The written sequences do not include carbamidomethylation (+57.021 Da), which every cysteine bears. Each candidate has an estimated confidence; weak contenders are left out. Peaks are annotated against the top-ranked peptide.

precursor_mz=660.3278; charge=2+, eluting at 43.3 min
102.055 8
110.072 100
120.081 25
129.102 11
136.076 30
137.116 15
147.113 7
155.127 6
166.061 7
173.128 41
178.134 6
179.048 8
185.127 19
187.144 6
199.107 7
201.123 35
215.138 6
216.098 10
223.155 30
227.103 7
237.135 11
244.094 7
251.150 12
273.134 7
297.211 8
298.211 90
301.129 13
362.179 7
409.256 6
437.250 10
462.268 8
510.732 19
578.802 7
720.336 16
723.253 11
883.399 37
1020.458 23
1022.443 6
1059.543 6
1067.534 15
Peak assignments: 185.13 y1 +R(+10) | 298.21 y2 +L | 720.34 y5 +CFD | 883.40 y6 +Y | 1020.46 y7 +H | 510.73 y7²⁺ | 201.12 b2 +SL | 437.25 b4 +VH | 1022.44 b8 | 173.13 a2 | 409.26 a4 | 237.14 int VH | 273.13 int HY-CO | 301.13 int HY | 110.07 Imm-H | 120.08 Imm-F | 136.08 Imm-Y
Top hit: SLVHYCFDLR(+10) (prob. 99%)
Chemical formula: C53[13C]6H88N12[15N]4O16S | Explained intensity: 69% | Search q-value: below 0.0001 | Measured neutral mass: 1318.641 Da

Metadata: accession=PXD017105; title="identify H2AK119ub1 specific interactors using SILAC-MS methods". Taxonomy: Homo sapiens. Conditions of this sample: strain: HEK293T; material: nuclear extract pull-down; extract: mononucleosome pull-down, in-gel digest; bait: H2AK119ub1 mononucleosome and unmodified H2A mononucleosome mixed. For digestion, trypsin was used. Acquired on Q Exactive with HCD.